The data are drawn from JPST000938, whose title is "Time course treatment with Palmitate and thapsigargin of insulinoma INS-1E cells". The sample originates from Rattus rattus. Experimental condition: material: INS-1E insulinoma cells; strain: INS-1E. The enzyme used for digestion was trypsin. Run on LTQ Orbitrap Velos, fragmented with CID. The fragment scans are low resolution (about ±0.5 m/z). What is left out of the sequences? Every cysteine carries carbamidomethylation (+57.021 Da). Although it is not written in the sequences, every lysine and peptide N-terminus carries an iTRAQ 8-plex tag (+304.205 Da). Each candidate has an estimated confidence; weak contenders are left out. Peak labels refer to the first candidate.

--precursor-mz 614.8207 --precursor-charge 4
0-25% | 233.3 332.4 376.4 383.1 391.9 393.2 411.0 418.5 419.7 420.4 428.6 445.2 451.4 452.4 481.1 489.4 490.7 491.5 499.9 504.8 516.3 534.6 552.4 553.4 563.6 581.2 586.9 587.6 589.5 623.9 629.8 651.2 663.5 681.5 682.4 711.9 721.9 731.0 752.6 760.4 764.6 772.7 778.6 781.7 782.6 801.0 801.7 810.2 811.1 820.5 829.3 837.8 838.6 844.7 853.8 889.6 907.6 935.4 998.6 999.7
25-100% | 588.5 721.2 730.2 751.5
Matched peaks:
b4^2: 376.4
b1: 418.5
y1: 451.4
y1 iso1: 452.4
b2: 489.4
y2: 552.4
y2 iso1: 553.4
b3: 588.5
b3 iso1: 589.5
y3: 681.5
y3 iso1: 682.4
y10-H2O^2: 721.2
y10^2: 730.2
b4: 751.5
b4 iso1: 752.6
y4: 782.6
y11^2: 810.2
b5: 838.6
y12^2: 853.8
b6: 998.6
b6 iso1: 999.7
First choice: IAVYSCPFDGM(+15.99)ITETK
Conf.: 0.99
Molecular formula: C95[13C]14H174N24[15N]2O33S2
Precursor error: -2.1 ppm
Intensity explained: 65%
Bond coverage: 10 of 15
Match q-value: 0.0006
From protein: T-complex protein 1 subunit theta (Cct8, D4ACB8)
Measured neutral mass: 2455.254 Da
Residues the ladder does not order: P7-I12